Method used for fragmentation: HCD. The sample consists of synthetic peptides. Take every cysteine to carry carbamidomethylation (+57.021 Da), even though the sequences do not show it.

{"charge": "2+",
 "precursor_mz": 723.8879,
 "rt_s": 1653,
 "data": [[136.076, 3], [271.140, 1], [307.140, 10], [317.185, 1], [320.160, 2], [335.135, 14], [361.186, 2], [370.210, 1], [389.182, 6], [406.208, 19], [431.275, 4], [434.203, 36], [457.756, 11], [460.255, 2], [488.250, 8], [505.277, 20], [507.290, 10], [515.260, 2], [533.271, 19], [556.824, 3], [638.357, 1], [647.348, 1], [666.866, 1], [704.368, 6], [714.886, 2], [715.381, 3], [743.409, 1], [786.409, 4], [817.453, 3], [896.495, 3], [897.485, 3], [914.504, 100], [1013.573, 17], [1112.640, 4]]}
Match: GGGYVVPLGTDRQK (prob. 0.99)
Calculated monoisotopic mass: 1445.7627 Da
Explained intensity: 92%
Precursor neutral mass: 1445.761 Da
Assignments: imm. Y = 136.076, a(4) = 307.140, GYV internal = 320.160, b(4) = 335.135, a(5) = 406.208, y(3) = 431.275, b(5) = 434.203, y(8) 2+ = 457.756, a(6) = 505.277, y(9) 2+ = 507.290, b(6)-H2O = 515.260, b(6) = 533.271, y(10) 2+ = 556.824, y(11) 2+ = 638.357, y(5) = 647.348, y(12) 2+ = 666.866, y(6) = 704.368, parent-H2O 2+ = 714.886, parent-NH3 2+ = 715.381, b(8) = 743.409, y(7) = 817.453, y(8)-H2O = 896.495, y(8)-NH3 = 897.485, y(8) = 914.504, y(9) = 1013.573, y(10) = 1112.640